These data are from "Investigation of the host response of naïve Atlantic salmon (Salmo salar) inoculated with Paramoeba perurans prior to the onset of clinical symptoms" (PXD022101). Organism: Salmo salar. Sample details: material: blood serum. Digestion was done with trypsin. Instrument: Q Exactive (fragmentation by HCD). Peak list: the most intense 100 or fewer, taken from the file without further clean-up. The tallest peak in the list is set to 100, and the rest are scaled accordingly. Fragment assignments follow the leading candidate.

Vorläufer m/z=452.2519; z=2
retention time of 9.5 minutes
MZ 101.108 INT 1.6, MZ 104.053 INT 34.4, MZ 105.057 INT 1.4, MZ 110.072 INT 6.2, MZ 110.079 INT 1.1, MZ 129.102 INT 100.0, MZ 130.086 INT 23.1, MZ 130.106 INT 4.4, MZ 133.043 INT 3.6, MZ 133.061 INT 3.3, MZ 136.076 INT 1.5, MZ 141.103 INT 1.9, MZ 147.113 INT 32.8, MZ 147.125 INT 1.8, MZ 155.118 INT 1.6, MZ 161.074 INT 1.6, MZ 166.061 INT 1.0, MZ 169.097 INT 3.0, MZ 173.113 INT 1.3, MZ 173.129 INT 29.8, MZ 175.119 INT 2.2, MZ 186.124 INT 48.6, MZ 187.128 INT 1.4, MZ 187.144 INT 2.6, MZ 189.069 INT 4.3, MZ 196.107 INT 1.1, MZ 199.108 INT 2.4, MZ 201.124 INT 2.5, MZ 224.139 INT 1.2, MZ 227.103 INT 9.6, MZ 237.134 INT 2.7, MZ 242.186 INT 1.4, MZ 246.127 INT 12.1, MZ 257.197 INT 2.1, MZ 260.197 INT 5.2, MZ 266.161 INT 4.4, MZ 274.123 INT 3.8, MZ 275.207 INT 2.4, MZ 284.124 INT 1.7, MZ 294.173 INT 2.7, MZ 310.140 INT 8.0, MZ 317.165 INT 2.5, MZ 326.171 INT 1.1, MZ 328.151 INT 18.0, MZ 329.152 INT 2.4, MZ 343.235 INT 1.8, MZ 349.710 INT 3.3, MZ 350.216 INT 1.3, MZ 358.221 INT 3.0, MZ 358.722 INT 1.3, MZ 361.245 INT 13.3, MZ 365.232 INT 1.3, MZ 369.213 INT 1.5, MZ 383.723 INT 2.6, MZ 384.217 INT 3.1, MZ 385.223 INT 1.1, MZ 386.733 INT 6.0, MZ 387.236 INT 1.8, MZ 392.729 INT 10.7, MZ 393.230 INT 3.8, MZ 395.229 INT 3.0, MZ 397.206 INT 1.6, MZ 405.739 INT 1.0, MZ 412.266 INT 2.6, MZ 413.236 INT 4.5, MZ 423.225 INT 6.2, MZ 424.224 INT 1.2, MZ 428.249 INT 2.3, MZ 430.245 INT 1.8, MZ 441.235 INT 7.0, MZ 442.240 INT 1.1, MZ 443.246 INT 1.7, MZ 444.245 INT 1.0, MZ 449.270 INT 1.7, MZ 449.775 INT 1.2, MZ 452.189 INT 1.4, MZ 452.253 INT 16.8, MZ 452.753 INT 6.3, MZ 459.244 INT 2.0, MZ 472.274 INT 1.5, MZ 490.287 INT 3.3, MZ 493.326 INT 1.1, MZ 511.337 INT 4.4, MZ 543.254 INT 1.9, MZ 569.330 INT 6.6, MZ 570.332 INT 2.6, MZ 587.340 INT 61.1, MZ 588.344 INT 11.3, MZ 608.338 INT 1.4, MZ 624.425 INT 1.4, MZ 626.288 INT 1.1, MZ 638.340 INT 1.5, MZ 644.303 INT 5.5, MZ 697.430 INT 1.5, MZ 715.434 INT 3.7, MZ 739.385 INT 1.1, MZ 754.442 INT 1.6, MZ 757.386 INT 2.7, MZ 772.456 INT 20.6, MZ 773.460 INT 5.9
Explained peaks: 147.11 is y1 | 260.20 is y2 | 361.25 is y3 | 490.29 is y4 | 587.34 is y5 | 294.17 is y5^2+ | 715.43 is y6 | 358.22 is y6^2+ | 772.46 is y7 | 386.73 is y7^2+ | 189.07 is b2 | 317.17 is b3 | 543.25 is b5 | 644.30 is b6 | 757.39 is b7 | 129.10 is y1-18 | 130.09 is y1-17 | 242.19 is y2-18 | 343.24 is y3-18 | 472.27 is y4-18 | 237.13 is y4-17^2+ | 569.33 is y5-18 | 697.43 is y6-18 | 349.71 is y6-17^2+ | 754.44 is y7-18 | 739.39 is b7-18 | 161.07 is a2 | 443.25 is prec-18^2+ | 452.25 is prec^2+ | 186.12 is int. GK | 199.11 is int. PE-28 | 227.10 is int. PE | 310.14 is int. PET-18 | 328.15 is int. PET | 441.24 is int. PETI | 101.11 is immonium K | 104.05 is immonium M | 105.06 is immonium M isotope | 130.11 is y1-18 isotope | 187.13 is int. GK isotope | 329.15 is int. PET isotope | 358.72 is y6^2+ isotope | 387.24 is y7^2+ isotope | 442.24 is int. PETI isotope | 452.75 is prec^2+ isotope | 570.33 is y5-18 isotope | 588.34 is y5 isotope | 773.46 is y7 isotope
Plausible peptides:
  MGKPETIK (confidence 99%)
Modifications: none
Molecular formula: C39H70N10O12S
Precursor mass error: -0.3 ppm
Explained intensity: 76%
Residues the ladder does not order: none